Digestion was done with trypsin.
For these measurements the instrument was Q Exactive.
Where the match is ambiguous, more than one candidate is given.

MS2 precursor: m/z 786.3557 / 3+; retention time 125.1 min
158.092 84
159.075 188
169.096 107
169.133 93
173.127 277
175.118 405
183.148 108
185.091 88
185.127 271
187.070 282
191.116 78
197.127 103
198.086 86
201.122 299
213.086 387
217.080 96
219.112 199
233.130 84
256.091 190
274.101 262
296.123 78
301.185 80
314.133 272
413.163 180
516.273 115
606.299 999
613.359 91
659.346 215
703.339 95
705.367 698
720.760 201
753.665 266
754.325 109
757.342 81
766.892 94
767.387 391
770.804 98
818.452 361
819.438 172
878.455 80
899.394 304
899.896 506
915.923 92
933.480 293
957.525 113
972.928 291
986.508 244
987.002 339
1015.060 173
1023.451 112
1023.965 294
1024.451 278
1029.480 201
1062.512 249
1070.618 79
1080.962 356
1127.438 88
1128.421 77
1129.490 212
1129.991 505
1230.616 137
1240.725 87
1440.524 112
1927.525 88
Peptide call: VPDTFGNDVC(cam)PAEDIVGTLC(cam)R with a sodium ion in place of a proton (+21.982 Da) (unlocalised)
ID confidence: 0.90
Neutral mass: 2356.045 Da
Identified fragments:
158.092 84 y1-NH3
159.075 188 unassigned
169.096 107 unassigned
169.133 93 a2
173.127 277 unassigned
175.118 405 y1
183.148 108 unassigned
185.091 88 unassigned
185.127 271 unassigned
187.070 282 unassigned
191.116 78 unassigned
197.127 103 b2
198.086 86 unassigned
201.122 299 unassigned
213.086 387 unassigned
217.080 96 unassigned
219.112 199 unassigned
233.130 84 unassigned
256.091 190 unassigned
274.101 262 unassigned
296.123 78 PDT-H2O internal
301.185 80 unassigned
314.133 272 PDT internal
413.163 180 PAED internal
516.273 115 unassigned
606.299 999 y5
613.359 91 unassigned
659.346 215 unassigned
703.339 95 unassigned
705.367 698 y6
720.760 201 unassigned
753.665 266 unassigned
754.325 109 unassigned
757.342 81 unassigned
766.892 94 unassigned
767.387 391 unassigned
770.804 98 unassigned
818.452 361 y7
819.438 172 unassigned
878.455 80 unassigned
899.394 304 y16++
899.896 506 y16++ M+1
915.923 92 unassigned
933.480 293 y8
957.525 113 unassigned
972.928 291 y17++
986.508 244 unassigned
987.002 339 unassigned
1015.060 173 unassigned
1023.451 112 y18++
1023.965 294 unassigned
1024.451 278 unassigned
1029.480 201 unassigned
1062.512 249 y9
1070.618 79 unassigned
1080.962 356 y19++
1127.438 88 b10
1128.421 77 unassigned
1129.490 212 y20++
1129.991 505 y20++ M+1
1230.616 137 y11
1240.725 87 unassigned
1440.524 112 unassigned
1927.525 88 unassigned